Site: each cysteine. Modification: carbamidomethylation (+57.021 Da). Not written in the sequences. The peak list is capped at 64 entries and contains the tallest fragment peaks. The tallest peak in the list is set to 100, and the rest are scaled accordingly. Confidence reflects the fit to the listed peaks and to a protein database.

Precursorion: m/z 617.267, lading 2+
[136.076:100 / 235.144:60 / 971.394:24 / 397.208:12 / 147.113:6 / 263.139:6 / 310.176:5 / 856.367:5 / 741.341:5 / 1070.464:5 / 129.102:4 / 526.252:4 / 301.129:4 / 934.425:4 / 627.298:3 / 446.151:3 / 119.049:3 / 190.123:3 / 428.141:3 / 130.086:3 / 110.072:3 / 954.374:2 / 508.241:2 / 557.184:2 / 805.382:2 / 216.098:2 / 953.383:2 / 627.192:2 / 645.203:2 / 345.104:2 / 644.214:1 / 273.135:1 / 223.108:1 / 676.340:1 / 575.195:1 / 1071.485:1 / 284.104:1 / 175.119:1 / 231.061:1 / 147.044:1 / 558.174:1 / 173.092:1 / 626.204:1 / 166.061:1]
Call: YVDDNTESYK - 0.99
Molecular formula: C53H76N12O22; Order not fixed by the main ion series: none
Annotated peaks:
y1-H2O 129.102
y1-NH3 130.086
imm Y 136.076
y1 147.113
int. NT 216.098
int. DD 231.061
a2 235.144
b2 263.139
y2 310.176
int. DDN 345.104
y3 397.208
int. DDNT 446.151
y4-H2O 508.241
y4 526.252
y5 627.298
y6 741.341
y7 856.367
y8-H2O 953.383
y8-NH3 954.374
y8 971.394
y9 1070.464

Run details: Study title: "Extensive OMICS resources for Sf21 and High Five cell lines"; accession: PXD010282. Species listed for the study: Spodoptera frugiperda and Trichoplusia ni. Recorded for this sample: strain: Sf21; material: cells; extract: tryptic peptides, high pH reversed-phase prefractionated; method: MaxQuant Andromeda peak list, HCD FTMS. Digestion enzyme: trypsin. Note that fragments of known charge are reported as if singly charged.